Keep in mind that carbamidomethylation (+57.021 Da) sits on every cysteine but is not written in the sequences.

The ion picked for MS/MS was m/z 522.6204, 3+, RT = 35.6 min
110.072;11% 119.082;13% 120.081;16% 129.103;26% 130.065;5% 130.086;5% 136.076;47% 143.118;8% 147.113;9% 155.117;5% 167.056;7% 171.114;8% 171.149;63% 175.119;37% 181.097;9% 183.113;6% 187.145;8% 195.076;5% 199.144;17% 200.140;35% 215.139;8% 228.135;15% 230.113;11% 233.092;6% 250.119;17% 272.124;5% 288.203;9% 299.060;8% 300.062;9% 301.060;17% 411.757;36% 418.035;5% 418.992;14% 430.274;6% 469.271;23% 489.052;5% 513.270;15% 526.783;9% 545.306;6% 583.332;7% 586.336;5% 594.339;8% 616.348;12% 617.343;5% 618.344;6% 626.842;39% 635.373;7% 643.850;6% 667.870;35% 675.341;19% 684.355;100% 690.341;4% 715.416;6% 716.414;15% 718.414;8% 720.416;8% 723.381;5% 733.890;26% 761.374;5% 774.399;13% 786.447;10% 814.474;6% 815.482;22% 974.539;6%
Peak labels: {"imm H": 110.072, "int AV-CO": 143.118, "int AV": 171.114, "a2": 171.149, "y1": 175.119, "b2": 199.144, "y7 2+": 411.757, "y8 2+": 469.271, "y9 2+": 526.783, "y10 2+": 583.332, "y11 2+": 626.842, "y5-NH3": 635.373, "y12 2+": 684.355, "y13 2+": 733.890}
Leading candidate: VVDSLDDAVAHIRR - confident, 99%
PTMs: none | Explained intensity: 41% | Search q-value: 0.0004 | Organism: Frankia alni | Order taken from the database: A8-R13

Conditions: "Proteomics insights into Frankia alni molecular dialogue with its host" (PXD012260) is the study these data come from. The sample is from Frankia alni ACN14a. The sample: strain: ACN14a. Protease: trypsin. Data were collected on Q Exactive.